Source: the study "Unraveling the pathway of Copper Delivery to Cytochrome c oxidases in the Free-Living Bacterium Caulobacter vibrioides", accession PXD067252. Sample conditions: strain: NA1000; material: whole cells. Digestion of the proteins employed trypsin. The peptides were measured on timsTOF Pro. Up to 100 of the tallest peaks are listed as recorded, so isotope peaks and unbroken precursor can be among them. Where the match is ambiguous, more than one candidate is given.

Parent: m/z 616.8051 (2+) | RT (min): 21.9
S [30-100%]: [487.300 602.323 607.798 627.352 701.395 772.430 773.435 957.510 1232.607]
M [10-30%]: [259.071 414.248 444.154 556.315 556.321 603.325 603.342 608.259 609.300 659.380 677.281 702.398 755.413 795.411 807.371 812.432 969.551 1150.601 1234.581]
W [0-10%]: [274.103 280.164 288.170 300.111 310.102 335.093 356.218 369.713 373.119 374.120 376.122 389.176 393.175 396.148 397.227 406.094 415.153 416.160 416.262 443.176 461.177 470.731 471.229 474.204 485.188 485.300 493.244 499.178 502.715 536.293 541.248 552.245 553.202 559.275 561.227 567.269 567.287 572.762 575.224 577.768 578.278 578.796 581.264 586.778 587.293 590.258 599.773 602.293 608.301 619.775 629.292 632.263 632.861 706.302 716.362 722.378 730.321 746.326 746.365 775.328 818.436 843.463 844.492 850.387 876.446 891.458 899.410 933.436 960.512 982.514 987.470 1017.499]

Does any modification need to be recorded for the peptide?
Yes. Modification list: oxidation on M2.

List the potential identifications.
QM(ox)NAAVDAGLAR
Estimated probability: 0.99
Other possibilities: none

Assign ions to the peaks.
416.262 -> y_4 | 487.300 -> y_5 +A | 602.323 -> y_6 +D | 701.395 -> y_7 +V | 772.430 -> y_8 +A | 843.463 -> y_9 +A | 957.510 -> y_10 +N | 461.177 -> b_4 | 746.326 -> b_7 +AVD | 987.470 -> b_10 +AGL | 755.413 -> y_8-NH3 | 259.071 -> b_2-NH3 | 373.119 -> b_3-NH3 | 443.176 -> b_4-H2O | 444.154 -> b_4-NH3 | 567.287 -> b_6-CH4SO | 607.798 -> p-H2O^2+ | 1232.607 -> p | 603.325 -> y_6 13C | 608.301 -> p-H2O^2+ 13C | 702.398 -> y_7 13C | 773.435 -> y_8 13C
Apparently also in the isolation window: SADFGQAAAPAAR (2+), giving 274.103 -> b_3 | 414.248 -> y_4 | 556.321 -> y_6 | 812.432 -> y_9